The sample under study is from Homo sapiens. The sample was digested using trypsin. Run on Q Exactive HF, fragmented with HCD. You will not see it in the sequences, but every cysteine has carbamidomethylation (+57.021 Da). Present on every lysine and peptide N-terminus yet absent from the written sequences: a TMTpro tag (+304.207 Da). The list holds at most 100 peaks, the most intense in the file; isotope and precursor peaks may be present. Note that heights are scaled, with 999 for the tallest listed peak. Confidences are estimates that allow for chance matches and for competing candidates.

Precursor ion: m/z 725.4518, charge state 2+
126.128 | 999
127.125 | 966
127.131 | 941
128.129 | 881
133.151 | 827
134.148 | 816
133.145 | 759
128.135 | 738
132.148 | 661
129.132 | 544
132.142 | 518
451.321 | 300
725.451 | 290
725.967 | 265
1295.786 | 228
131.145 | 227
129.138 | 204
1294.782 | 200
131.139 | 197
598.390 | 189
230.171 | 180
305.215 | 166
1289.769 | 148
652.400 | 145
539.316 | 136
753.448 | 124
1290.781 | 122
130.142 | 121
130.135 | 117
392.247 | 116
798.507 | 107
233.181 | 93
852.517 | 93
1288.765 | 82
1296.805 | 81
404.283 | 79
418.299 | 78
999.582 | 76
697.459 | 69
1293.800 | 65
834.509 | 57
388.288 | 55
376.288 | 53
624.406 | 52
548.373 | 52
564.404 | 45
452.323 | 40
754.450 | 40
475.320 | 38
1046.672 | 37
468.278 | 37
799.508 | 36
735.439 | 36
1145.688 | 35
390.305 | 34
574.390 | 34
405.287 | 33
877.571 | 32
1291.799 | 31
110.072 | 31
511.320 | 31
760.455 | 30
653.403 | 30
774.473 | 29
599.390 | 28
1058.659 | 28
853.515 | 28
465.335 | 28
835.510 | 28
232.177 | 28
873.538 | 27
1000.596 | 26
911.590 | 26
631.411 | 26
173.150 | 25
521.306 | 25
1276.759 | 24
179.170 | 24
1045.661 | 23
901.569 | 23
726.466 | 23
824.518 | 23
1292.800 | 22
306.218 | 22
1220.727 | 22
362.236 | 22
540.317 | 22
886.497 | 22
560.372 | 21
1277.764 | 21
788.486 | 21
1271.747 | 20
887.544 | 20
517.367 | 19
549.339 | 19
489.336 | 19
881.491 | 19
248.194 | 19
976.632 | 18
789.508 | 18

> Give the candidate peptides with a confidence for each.
SFITVFK
Estimated confidence: 99%
Competing matches: -

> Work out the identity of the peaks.
  126.13 tag reporter
  127.13 tag reporter
  127.13 tag reporter
  128.13 tag reporter
  133.15 tag reporter
  134.15 tag reporter
  133.15 tag reporter
  128.14 tag reporter
  132.15 tag reporter
  129.13 tag reporter
  132.14 tag reporter
  451.32 y1
  725.45 precursor 2+
  131.15 tag reporter
  129.14 tag reporter
  131.14 tag reporter
  598.39 y2
  305.22 whole tag
  652.40 b3
  539.32 b2
  753.45 b4
  130.14 tag reporter
  130.14 tag reporter
  392.25 b1
  798.51 y4
  852.52 b5
  999.58 b6
  697.46 y3
  834.51 b5-H2O
  624.41 a3
  452.32 y1 13C
  754.45 b4 13C
  799.51 y4 13C
  735.44 b4-H2O
  511.32 a2
  653.40 b3 13C
  599.39 y2 13C
  1058.66 y6
  853.52 b5 13C
  835.51 b5-H2O 13C
  911.59 y5
  521.31 b2-H2O
  824.52 a5
  306.22 whole tag 13C
  540.32 b2 13C

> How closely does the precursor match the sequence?
The calculated m/z equals 725.4517; accordingly, the error equals +0.1 ppm.

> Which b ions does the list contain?
b1, b2, b3, b4, b5 and b6.

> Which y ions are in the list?
y1, y2, y3, y4, y5 and y6.

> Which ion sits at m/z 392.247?
The ion observed at m/z 392.247 is b1. It represents the first residue (S), charge 1+.